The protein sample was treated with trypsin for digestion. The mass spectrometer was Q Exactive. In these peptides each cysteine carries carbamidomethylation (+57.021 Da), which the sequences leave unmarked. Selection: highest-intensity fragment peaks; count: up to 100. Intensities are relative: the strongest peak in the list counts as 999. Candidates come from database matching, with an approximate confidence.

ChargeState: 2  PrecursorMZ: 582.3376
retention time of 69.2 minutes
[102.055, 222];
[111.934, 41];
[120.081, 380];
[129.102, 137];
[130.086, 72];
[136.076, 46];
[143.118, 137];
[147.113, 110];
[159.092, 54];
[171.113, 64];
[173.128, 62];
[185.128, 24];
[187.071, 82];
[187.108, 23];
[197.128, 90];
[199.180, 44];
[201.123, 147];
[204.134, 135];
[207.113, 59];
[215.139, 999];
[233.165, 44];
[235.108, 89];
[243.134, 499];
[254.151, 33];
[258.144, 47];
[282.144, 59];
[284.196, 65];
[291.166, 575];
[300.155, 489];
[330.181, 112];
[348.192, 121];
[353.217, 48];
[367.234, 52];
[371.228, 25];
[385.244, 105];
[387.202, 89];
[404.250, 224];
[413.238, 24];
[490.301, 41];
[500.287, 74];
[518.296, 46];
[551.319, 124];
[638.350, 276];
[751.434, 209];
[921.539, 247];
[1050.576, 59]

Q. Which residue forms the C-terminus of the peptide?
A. Residue: lysine (K).

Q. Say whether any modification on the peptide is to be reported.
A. Negative.

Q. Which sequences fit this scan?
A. LEGLLSFISGK
Conf.: 99%
Other contenders: none

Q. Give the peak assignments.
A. a2 at 215.14 | y3 at 291.17 | b2 at 243.13 | b3 at 300.16 | imm. F at 120.08 | y6 at 638.35 | y9 at 921.54 | y4 at 404.25 | imm. E at 102.06 | y7 at 751.43 | internal LS at 201.12 | internal GL-CO at 143.12 | y1-H2O at 129.10 | y2 at 204.13 | y5 at 551.32 | internal LSF at 348.19 | internal LSF-H2O at 330.18 | y1 at 147.11 | a4 at 385.24 | internal SF at 235.11 | internal EG at 187.07 | y1-NH3 at 130.09 | internal GLL at 284.20 | internal GL at 171.11 | internal LS-CO at 173.13 | b3-H2O at 282.14 | y10 at 1050.58 | internal SF-CO at 207.11 | internal ISG at 258.14 | internal GLLS at 371.23 | b4 at 413.24 | y2-NH3 at 187.11